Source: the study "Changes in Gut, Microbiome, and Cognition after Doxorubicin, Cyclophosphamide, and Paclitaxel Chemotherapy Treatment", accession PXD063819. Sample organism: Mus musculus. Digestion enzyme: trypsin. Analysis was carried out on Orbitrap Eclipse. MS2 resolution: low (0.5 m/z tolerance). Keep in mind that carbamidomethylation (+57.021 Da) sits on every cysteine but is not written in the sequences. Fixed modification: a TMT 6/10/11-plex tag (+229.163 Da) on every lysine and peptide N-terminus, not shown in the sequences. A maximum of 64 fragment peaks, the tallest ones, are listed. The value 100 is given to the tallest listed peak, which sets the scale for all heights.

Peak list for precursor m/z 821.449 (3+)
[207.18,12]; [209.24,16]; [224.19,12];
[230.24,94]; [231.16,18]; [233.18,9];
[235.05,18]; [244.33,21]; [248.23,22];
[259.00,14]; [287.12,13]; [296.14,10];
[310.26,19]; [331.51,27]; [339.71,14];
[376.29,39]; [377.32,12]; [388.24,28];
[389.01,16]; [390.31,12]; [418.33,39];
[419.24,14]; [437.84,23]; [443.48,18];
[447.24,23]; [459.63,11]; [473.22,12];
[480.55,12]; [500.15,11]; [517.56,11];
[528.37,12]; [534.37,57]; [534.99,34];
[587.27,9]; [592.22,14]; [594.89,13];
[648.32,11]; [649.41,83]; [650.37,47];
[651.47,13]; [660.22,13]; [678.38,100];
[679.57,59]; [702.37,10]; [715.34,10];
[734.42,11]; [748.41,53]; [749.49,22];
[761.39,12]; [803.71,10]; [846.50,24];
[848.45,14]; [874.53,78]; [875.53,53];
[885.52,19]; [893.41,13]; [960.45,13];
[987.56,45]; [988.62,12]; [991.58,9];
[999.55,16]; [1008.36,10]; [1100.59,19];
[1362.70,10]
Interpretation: TSPYPVILSFENHVDSAK
Reliability: 99%
Alternative assignments: none found
Mods: only the fixed ones
Calculated monoisotopic mass: 2461.3259 Da
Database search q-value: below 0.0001
Order taken from the database: T1-S2, P3-Y4, P5-V6, S9-E11
Peak annotations: [(224.19, "y2²⁺"), (376.29, "y1"), (377.32, "y1 13C"), (390.31, "a2"), (418.33, "b2"), (419.24, "b2 13C"), (443.48, "y6²⁺"), (447.24, "y2"), (534.37, "y3"), (649.41, "y4"), (650.37, "y4 13C"), (678.38, "b4"), (748.41, "y5"), (749.49, "y5 13C"), (846.50, "a6"), (874.53, "b6"), (875.53, "b6 13C"), (885.52, "y6"), (987.56, "b7"), (988.62, "b7 13C"), (999.55, "y7"), (1100.59, "b8"), (1362.70, "y10")]